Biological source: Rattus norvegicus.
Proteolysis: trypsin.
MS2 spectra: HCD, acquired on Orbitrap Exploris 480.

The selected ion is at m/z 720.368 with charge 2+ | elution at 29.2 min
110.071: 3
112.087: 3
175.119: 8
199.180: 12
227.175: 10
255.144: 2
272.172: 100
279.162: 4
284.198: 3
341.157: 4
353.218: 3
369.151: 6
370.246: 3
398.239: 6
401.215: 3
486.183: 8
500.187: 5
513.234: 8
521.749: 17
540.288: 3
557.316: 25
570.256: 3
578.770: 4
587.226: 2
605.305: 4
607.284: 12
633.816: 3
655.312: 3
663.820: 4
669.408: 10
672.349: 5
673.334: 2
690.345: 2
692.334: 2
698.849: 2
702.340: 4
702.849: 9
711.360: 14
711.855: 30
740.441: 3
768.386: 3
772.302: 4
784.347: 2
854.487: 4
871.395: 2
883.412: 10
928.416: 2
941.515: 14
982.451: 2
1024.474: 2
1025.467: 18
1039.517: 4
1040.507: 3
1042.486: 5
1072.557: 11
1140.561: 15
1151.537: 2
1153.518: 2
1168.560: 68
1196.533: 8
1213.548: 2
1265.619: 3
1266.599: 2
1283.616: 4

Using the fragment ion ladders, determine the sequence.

The 2+ precursor ion, m/z 720.368, has neutral mass 1438.721 Da.

The y-ion series, read from the C-terminus, with a start of 19.018 (water plus a proton):
y1 175.119: +156.101 = R
y2 272.172: +97.053 = P
y3 401.215: +129.043 = E
y4 557.316: +156.101 = R
y5 672.349: +115.033 = D
y ion 1042.486: +370.137 = an unresolved gap
y ion 1213.548: +171.062 = a gap consistent with G + N
Gap from the last y ion to MH+: 226.18 = perhaps L/I + L/I

b ions, from the N-terminus, starting at a proton (1.007):
b2 227.175: +226.168 = perhaps L/I + L/I
b3 284.198: +57.023 = G
b4 398.239: +114.041 = N
b ion 768.386: +370.147 = an unresolved gap
b ion 883.412: +115.026 = D
b ion 1039.517: +156.105 = R
b ion 1168.560: +129.043 = E
b ion 1265.619: +97.059 = P
Final b -> MH+ less water: 156.10 = R

The steps fix (226.168 Da)GN(370.147 Da)DREPR, where a mass stands for residues that they leave open.

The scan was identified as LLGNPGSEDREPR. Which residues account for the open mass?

LL weighs 226.168, for the gap of 226.168.
PGSE weighs 370.149, for the gap of 370.147.
Whole peptide: calculated 1438.716 Da, measured 1438.721.

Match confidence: 0.99
Annotated peaks: 112.087 [immonium R-NH3]; 175.119 [y1]; 199.180 [a2]; 227.175 [b2]; 255.144 [y2-NH3]; 272.172 [y2]; 284.198 [b3]; 370.246 [a4]; 398.239 [b4]; 401.215 [y3]; 486.183 [internal-PGSED]; 513.234 [y9-NH3^2+]; 521.749 [y9^2+]; 540.288 [y4-NH3]; 557.316 [y4]; 570.256 [y10-NH3^2+]; 578.770 [y10^2+]; 607.284 [y11^2+]; 655.312 [y5-NH3]; 663.820 [y12^2+]; 672.349 [y5]; 711.360 [p-H2O^2+]; 711.855 [p-NH3^2+]; 768.386 [b8]; 871.395 [y7-NH3]; 883.412 [b9]; 928.416 [y8-NH3]; 1024.474 [y9-H2O]; 1025.467 [y9-NH3]; 1039.517 [b10]; 1042.486 [y9]; 1140.561 [a11]; 1151.537 [b11-NH3]; 1168.560 [b11]; 1196.533 [y11-NH3]; 1213.548 [y11]; 1265.619 [b12]